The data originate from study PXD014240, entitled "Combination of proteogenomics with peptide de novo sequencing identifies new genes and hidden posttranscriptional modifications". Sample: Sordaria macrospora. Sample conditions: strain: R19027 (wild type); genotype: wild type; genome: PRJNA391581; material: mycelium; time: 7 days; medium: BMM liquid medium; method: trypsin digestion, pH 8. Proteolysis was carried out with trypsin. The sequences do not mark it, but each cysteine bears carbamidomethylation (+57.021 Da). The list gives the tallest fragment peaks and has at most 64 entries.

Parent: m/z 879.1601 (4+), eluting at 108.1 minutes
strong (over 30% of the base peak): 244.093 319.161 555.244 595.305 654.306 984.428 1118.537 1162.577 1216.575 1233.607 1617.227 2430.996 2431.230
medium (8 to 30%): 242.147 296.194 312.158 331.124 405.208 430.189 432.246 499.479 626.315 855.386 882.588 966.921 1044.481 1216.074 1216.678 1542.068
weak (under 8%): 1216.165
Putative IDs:
- DQDPVVGSGEVPVFGVDMWEHAYYLQYLN[+0.9840]GK (confidence 0.85)
- anything else (confidence 0.15)
Chemical formula: C161H229N37O50S
Mass error: -3.5 ppm
Explained intensity: 62%
Backbone bonds with an ion: 12 of 30
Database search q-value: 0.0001
Protein: Superoxide dismutase (SMACR_03915, A0A8S9A464)
Location: 182-212
Protein's organism: Sordaria macrospora
Residues the ladder does not order: D1-Q2, D3-V5, G7-G9, P12-F14, G15-H21, Y23-Q26, N29-K31
Explained peaks: 244.09 b2, 296.19 internal PVV, 312.16 internal DPV, 319.16 y3, 331.12 a3, 432.25 y4, 555.24 b5, 595.31 y5, 626.32 a6, 654.31 b6, 855.39 b9, 984.43 b10, 1044.48 y17 2+, 1162.58 y9, 1216.07 y20 2+, 1216.58 y10-NH3, 1233.61 y10